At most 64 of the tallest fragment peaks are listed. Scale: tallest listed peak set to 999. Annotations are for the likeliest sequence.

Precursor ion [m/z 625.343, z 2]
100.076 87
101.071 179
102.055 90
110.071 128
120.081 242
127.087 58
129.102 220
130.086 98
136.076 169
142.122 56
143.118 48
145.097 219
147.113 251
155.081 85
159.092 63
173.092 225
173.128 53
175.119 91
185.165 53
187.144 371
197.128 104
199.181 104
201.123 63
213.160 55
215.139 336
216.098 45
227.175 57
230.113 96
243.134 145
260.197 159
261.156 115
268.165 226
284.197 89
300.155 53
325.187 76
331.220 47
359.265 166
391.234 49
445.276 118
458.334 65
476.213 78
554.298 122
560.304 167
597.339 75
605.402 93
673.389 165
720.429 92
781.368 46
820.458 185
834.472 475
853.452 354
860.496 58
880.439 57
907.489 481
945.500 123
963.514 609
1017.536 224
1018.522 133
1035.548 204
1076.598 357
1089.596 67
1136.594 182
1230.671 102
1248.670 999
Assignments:
| m/z | ion |
|---|---|
| 101.071 | imm. Q |
| 120.081 | imm. F |
| 129.102 | y1-18 |
| 130.086 | y1-17 |
| 147.113 | y1 |
| 187.144 | a2 |
| 197.128 | b2-18 |
| 215.139 | b2 |
| 261.156 | y2 |
| 300.155 | internal LDA |
| 325.187 | b3-18 |
| 445.276 | y4 |
| 560.304 | y5 |
| 673.389 | y6 |
| 820.458 | y7 |
| 907.489 | y8 |
| 1017.536 | y9-18 |
| 1018.522 | y9-17 |
| 1035.548 | y9 |
| 1136.594 | y10 |
Interpretation: ITQSFLDALNK 0.99
Mods: none
Chemical formula: C56H92N14O18
Matched intensity: 38%
Cleavages seen: 9 of 10
Precursor neutral mass: 1248.671 Da
Order not fixed by the main ion series: A8-L9

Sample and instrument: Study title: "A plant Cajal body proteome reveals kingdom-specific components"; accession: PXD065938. Material from Nicotiana benthamiana was analysed. Conditions of this sample: material: leaf nuclear fractions and isolated Cajal bodies; extract: fluorescence-activated sorted nuclei and particles, crosslink reversed; method: label-free, Orbitrap Exploris 480, top20 HCD; pooled peak list. Digest: trypsin. Where isotope peaks gave a fragment's charge, it was converted to its singly charged m/z.